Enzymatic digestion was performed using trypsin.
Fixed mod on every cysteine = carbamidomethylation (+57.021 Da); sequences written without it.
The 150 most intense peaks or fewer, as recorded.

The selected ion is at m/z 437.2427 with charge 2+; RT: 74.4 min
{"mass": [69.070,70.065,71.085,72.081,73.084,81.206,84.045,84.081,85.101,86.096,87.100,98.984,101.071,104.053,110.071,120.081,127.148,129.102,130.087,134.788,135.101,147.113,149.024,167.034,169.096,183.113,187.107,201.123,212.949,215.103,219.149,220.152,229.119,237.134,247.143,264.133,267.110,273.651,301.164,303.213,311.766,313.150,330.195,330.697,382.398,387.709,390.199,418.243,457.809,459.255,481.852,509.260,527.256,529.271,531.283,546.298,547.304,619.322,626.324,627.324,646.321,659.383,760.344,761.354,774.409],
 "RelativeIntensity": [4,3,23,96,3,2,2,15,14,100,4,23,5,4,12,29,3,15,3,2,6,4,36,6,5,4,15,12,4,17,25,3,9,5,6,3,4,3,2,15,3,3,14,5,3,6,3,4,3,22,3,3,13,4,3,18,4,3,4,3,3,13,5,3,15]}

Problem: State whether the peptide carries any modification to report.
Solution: No.

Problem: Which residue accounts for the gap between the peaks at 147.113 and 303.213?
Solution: Peak-to-peak difference 156.100; matches arginine (R), residue mass 156.101.

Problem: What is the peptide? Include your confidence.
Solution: {"VDIQDRK": "99%"}

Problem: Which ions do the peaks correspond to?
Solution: 86.10 imm L/I; 72.08 imm V; 546.30 y4; 215.10 b2; 774.41 y6; 303.21 y2; 84.08 imm K-NH3; 129.10 y1-H2O; 187.11 a2; 330.20 y5²⁺; 659.38 y5; 201.12 int DI-CO; 229.12 int DI; 387.71 y6²⁺; 330.70 y5²⁺ iso1; 101.07 imm Q; 418.24 y3; 529.27 y4-NH3; 547.30 y4 iso1; 87.10 imm L/I iso1; 147.11 y1; 73.08 imm V iso1; 130.09 y1-NH3; 273.65 y4²⁺; 84.05 imm Q-NH3

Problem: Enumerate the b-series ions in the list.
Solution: b2.

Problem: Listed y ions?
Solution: y1, y2, y3, y4, y5 and y6.

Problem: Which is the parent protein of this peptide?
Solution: Fumarate reductase flavoprotein subunit (frdA, O06913, Helicobacter pylori), residues 173 to 179.